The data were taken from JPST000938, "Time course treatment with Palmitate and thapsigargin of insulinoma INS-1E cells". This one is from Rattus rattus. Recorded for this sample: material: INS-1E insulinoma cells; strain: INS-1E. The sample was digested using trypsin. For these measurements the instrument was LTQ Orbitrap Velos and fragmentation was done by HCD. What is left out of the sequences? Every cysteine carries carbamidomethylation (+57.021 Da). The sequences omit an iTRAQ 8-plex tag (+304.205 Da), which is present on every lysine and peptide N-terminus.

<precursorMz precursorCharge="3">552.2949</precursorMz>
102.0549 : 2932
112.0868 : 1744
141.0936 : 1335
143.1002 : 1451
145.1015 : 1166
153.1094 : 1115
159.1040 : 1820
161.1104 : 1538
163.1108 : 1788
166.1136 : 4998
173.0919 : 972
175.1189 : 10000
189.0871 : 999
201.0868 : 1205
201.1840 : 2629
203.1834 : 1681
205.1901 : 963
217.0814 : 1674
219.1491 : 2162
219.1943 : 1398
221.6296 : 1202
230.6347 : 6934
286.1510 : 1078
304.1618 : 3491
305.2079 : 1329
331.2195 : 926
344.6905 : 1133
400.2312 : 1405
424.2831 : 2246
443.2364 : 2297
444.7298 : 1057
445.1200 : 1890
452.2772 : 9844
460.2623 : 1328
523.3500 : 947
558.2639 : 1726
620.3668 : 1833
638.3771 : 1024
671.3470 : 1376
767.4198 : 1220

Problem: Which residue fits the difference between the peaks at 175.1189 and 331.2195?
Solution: It works out to 156.1006, which fits arginine (R) (residue mass 156.1011).

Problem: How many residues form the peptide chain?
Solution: The peptide is 11 residues long.

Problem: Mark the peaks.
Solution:
175.1189,y1 +R
331.2195,y2 +R
166.1136,y2++
460.2623,y3 +E
230.6347,y3++
344.6905,y5++ +LD
444.7298,y7++ +AE
452.2772,b1 +F
638.3771,b3 +VS
767.4198,b4 +E
443.2364,y3-NH3
221.6296,y3-H2O++
558.2639,y4-NH3
671.3470,y5-NH3
620.3668,b3-H2O
424.2831,a1
523.3500,a2
173.0919,internal EA-CO
189.0871,internal SE-CO
201.0868,internal EA
217.0814,internal SE
286.1510,internal ER
102.0549,imm E
112.0868,imm R-NH3
305.2079,whole tag

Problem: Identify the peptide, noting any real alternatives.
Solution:
#1 FVSEAELDERR (0.99)

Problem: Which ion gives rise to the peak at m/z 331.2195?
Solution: mz=331.2195; ion=y2; description=the last 2 residues (RR), charge 1+

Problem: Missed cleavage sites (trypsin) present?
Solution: Cleavage was missed after R10, for a total of 1.